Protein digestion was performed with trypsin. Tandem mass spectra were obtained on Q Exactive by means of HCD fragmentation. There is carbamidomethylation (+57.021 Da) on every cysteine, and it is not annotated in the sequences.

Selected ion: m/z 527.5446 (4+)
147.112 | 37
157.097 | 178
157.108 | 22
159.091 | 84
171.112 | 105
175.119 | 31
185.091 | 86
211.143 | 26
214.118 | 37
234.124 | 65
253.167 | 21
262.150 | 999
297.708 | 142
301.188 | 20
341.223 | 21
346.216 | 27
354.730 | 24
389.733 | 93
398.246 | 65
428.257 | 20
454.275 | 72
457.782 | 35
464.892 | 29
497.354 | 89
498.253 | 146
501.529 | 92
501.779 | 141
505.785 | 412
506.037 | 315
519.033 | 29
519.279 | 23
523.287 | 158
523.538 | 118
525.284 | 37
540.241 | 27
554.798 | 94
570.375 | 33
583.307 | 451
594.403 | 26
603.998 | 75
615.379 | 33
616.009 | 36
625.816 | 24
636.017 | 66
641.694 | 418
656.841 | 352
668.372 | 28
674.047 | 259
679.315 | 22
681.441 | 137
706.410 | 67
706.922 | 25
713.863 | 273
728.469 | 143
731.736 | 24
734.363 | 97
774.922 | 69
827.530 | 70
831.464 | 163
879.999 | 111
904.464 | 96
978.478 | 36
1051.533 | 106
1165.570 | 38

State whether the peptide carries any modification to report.
No.

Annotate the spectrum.
157.10,a2
157.11,y1-H2O
159.09,Imm-W
171.11,internal GI
175.12,y1
185.09,b2
211.14,internal PL
262.15,y2
341.22,b6^2
389.73,b7-NH3^2
398.25,b7^2
454.28,b4
497.35,internal LRVK
498.25,y7^2
505.79,y16^4
506.04,y16^4 iso1
523.29,precursor-NH3^4
523.54,precursor-NH3^4 iso1
540.24,y4
554.80,y8^2
583.31,y9^2
594.40,internal PLRVK
604.00,y14^3
616.01,b15^3
641.69,y15^3
656.84,y10^2
674.05,y16^3
679.32,y5-NH3
681.44,b6
706.41,b12^2
713.86,y11^2
978.48,y7-NH3

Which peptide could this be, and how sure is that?
SPLRVKNFGIWLRYDSR
Confidence: very strong, 99%